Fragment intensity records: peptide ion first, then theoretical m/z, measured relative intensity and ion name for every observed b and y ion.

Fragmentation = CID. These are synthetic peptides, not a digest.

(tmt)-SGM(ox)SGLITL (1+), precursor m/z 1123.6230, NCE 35
-----
374.224[2.0%] (b2)
516.339[1.0%] (y5)
521.259[5.0%] (b3)
608.291[4.0%] (b4)
665.313[6.0%] (b5)
750.407[12.0%] (y7)
778.397[46.0%] (b6)
807.428[1.0%] (y8)
891.481[100.0%] (b7)
992.528[52.0%] (b8)
-----

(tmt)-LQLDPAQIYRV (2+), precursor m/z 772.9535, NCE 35
-----
343.254[7.0%] (b1)
471.313[8.0%] (b2)
550.335[2.0%] (y4)
584.397[5.0%] (b3)
601.830[1.0%] (y10^2)
678.393[1.0%] (y5)
699.424[100.0%] (b4)
714.414[6.0%] (b10^2)
846.483[72.0%] (y7)
867.514[2.0%] (b6)
961.510[4.0%] (y8)
995.572[6.0%] (b7)
1074.594[3.0%] (y9)
1108.656[3.0%] (b8)
1202.653[6.0%] (y10)
1271.720[1.0%] (b9)
-----

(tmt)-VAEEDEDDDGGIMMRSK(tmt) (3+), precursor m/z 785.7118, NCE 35
-----
329.239[5.0%] (b1)
376.276[5.0%] (y1)
400.276[4.0%] (b2)
463.308[5.0%] (y2)
526.301[2.0%] (y7^2)
529.318[6.0%] (b3)
554.812[100.0%] (y8^2)
612.326[47.0%] (y9^2)
619.409[3.0%] (y3)
658.361[4.0%] (b4)
669.839[22.0%] (y10^2)
727.352[9.0%] (y11^2)
750.449[4.0%] (y4)
773.388[12.0%] (b5)
791.874[3.0%] (y12^2)
849.387[8.0%] (y13^2)
881.490[2.0%] (y5)
902.430[4.0%] (b6)
913.909[4.0%] (y14^2)
946.914[2.0%] (b15^2)
978.430[6.0%] (y15^2)
990.430[2.0%] (b16^2)
994.574[3.0%] (y6)
1013.948[24.0%] (y16^2)
1017.457[12.0%] (b7)
1108.617[3.0%] (y8)
1132.484[15.0%] (b8)
1247.511[21.0%] (b9)
1361.554[3.0%] (b11)
1474.638[1.0%] (b12)
-----

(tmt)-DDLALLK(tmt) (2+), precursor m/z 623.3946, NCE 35
-----
345.197[31.0%] (b1)
376.276[42.0%] (y1)
460.224[100.0%] (b2)
489.360[36.0%] (y2)
573.308[28.0%] (b3)
602.444[33.0%] (y3)
644.345[35.0%] (b4)
673.481[32.0%] (y4)
757.429[38.0%] (b5)
786.565[70.0%] (y5)
870.513[27.0%] (b6)
901.592[24.0%] (y6)
-----